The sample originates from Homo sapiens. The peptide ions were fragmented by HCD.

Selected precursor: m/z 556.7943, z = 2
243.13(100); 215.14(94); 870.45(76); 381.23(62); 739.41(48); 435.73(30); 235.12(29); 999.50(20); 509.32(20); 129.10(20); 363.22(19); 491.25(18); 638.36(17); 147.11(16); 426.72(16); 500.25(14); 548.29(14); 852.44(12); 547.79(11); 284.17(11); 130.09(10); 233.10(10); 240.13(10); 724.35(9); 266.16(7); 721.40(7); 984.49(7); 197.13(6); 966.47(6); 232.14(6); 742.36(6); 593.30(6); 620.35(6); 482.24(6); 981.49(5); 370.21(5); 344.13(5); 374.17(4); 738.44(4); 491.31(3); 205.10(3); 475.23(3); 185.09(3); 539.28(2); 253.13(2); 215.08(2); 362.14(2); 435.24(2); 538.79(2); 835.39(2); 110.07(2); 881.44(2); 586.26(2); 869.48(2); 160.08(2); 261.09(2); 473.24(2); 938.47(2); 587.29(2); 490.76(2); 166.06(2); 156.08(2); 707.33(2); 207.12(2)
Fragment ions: 243.13 b(2) | 215.14 a(2) | 870.45 y(7) | 381.23 y(3) | 739.41 y(6) | 435.73 y(7)^2 | 235.12 internal-PH | 999.50 y(8) | 509.32 y(4) | 129.10 y(1)-H2O | 363.22 y(3)-H2O | 491.25 y(8)-H2O^2 | 638.36 y(5) | 147.11 y(1) | 426.72 y(7)-H2O^2 | 500.25 y(8)^2 | 548.29 p-H2O^2 iso1 | 852.44 y(7)-H2O | 547.79 p-H2O^2 | 284.17 y(2) | 130.09 y(1)-NH3 | 233.10 internal-MT | 266.16 y(2)-H2O | 721.40 y(6)-H2O | 966.47 b(8) | 981.49 y(8)-H2O | 370.21 y(6)^2 | 344.13 internal-EMT-H2O | 374.17 b(3) | 491.31 y(4)-H2O | 205.10 internal-MT-CO | 475.23 b(4) | 215.08 internal-MT-H2O | 362.14 internal-EMT | 110.07 immonium H | 586.26 b(5)-H2O | 261.09 internal-EM | 938.47 a(8) | 207.12 internal-PH-CO
Plausible peptides:
#1 LEMTQ(+0.98)KPHK | 99%
Formula: C48H81N13O15S | Precursor mass error: +4.0 ppm | Intensity explained: 89% | Bond coverage: 8 of 8 | From protein: Branched-chain-amino-acid aminotransferase, mitochondrial (BCAT2, O15382) | Residues: 39-47 | Organism: Homo sapiens | Measured neutral mass: 1111.574 Da